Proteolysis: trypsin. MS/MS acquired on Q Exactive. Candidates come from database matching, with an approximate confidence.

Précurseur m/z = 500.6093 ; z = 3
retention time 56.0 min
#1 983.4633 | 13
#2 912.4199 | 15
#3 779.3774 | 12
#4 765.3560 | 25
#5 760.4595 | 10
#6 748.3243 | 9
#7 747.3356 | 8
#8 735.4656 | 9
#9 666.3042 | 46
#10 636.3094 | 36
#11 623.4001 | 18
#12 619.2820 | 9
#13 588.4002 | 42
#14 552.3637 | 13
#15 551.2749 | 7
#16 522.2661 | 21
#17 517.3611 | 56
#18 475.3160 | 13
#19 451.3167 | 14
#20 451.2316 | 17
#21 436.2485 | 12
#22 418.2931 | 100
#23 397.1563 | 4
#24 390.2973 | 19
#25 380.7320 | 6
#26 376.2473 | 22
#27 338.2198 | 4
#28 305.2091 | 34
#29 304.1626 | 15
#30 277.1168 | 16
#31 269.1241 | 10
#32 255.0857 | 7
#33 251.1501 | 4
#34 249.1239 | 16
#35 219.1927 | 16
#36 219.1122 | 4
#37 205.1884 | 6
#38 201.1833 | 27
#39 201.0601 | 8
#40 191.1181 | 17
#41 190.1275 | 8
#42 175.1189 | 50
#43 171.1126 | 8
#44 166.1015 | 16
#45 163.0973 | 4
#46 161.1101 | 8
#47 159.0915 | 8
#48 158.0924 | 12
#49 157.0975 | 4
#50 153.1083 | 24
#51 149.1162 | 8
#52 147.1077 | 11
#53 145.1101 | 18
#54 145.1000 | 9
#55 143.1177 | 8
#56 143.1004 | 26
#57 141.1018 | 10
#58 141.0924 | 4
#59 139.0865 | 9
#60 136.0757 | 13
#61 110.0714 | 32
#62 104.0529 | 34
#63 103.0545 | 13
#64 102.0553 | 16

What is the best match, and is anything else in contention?
[+304.2054]-IVAFENAFER - 99%

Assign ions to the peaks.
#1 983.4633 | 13 [y8]
#2 912.4199 | 15 [y7]
#3 779.3774 | 12 [?]
#4 765.3560 | 25 [y6]
#5 760.4595 | 10 [?]
#6 748.3243 | 9 [y6-NH3]
#7 747.3356 | 8 [y6-H2O]
#8 735.4656 | 9 [b4]
#9 666.3042 | 46 [?]
#10 636.3094 | 36 [y5]
#11 623.4001 | 18 [?]
#12 619.2820 | 9 [y5-NH3]
#13 588.4002 | 42 [b3]
#14 552.3637 | 13 [?]
#15 551.2749 | 7 [?]
#16 522.2661 | 21 [y4]
#17 517.3611 | 56 [b2]
#18 475.3160 | 13 [?]
#19 451.3167 | 14 [?]
#20 451.2316 | 17 [y3]
#21 436.2485 | 12 [?]
#22 418.2931 | 100 [b1]
#23 397.1563 | 4 [?]
#24 390.2973 | 19 [a1]
#25 380.7320 | 6 [?]
#26 376.2473 | 22 [?]
#27 338.2198 | 4 [?]
#28 305.2091 | 34 [?]
#29 304.1626 | 15 [y2]
#30 277.1168 | 16 [FE internal]
#31 269.1241 | 10 [?]
#32 255.0857 | 7 [?]
#33 251.1501 | 4 [?]
#34 249.1239 | 16 [FE-CO internal]
#35 219.1927 | 16 [?]
#36 219.1122 | 4 [AF internal]
#37 205.1884 | 6 [?]
#38 201.1833 | 27 [?]
#39 201.0601 | 8 [?]
#40 191.1181 | 17 [AF-CO internal]
#41 190.1275 | 8 [?]
#42 175.1189 | 50 [y1]
#43 171.1126 | 8 [VA internal]
#44 166.1015 | 16 [?]
#45 163.0973 | 4 [?]
#46 161.1101 | 8 [?]
#47 159.0915 | 8 [?]
#48 158.0924 | 12 [y1-NH3]
#49 157.0975 | 4 [?]
#50 153.1083 | 24 [?]
#51 149.1162 | 8 [?]
#52 147.1077 | 11 [?]
#53 145.1101 | 18 [?]
#54 145.1000 | 9 [?]
#55 143.1177 | 8 [VA-CO internal]
#56 143.1004 | 26 [?]
#57 141.1018 | 10 [?]
#58 141.0924 | 4 [?]
#59 139.0865 | 9 [?]
#60 136.0757 | 13 [?]
#61 110.0714 | 32 [?]
#62 104.0529 | 34 [?]
#63 103.0545 | 13 [?]
#64 102.0553 | 16 [immonium E]

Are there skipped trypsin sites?
Count: 0.

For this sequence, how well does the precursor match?
The m/z calculates to 500.6102, so the error is -1.7 ppm.

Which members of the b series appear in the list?
b1, b2, b3 and b4.

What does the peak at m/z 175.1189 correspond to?
The ion observed at m/z 175.1189 is y1. It represents the last residue (R), charge 1+.